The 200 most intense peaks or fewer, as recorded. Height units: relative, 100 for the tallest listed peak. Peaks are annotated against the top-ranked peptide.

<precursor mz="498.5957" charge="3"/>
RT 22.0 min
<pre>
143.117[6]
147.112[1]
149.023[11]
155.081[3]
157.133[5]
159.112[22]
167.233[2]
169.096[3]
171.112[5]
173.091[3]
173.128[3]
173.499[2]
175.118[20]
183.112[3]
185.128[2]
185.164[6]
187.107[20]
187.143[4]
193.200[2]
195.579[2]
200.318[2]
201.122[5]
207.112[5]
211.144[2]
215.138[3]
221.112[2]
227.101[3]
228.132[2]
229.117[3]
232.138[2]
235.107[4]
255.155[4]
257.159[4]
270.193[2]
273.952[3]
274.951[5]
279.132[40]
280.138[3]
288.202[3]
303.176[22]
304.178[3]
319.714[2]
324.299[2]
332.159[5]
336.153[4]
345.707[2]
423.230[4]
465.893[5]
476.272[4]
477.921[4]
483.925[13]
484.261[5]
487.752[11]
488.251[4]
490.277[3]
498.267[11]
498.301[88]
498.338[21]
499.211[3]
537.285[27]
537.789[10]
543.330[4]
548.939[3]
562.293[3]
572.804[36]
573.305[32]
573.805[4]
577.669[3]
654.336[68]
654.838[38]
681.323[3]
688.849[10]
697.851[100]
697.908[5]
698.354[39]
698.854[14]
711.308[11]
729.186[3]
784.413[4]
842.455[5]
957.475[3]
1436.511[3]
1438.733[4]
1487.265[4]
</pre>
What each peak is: y1+ +R 175.12, y2+ +Q 303.18, y7++ 423.23, y8++ +E 487.75, y9++ +V 537.29, y10++ +A 572.80, y11++ +Y 654.34, y12++ +S 697.85, b2+ +VS 187.11, y8-NH3+ 957.48, y12-H2O++ 688.85, b2-H2O+ 169.10, b3-H2O+ 332.16, a2+ 159.11, int(AV-CO) 143.12, int(AV) 171.11, int(VE-CO) 201.12, int(YA-CO) 207.11, int(VE) 229.12, int(YA) 235.11, y2+ isotope 304.18, y8++ isotope 488.25, y9++ isotope 537.79, y10++ isotope 573.31, y10++ 2nd isotope 573.81, y11++ isotope 654.84, y12++ isotope 698.35, y12++ 2nd isotope 698.85
Best hit: VSYAVESARVEQR
ID confidence: very strong
Runners-up: none close
Modified residues: none
Formula: C63H104N20O22
Monoisotopic mass: 1492.7634 Da
Mass error: +1.2 ppm
Explained intensity: 60%
Bonds covered: 8 of 12
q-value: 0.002

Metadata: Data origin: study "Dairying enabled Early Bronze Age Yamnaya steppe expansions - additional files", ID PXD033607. Sample details: organism: Homo sapiens; material: dental calculus. The digest was prepared with trypsin. Instrument: Q Exactive HF (fragmentation by HCD).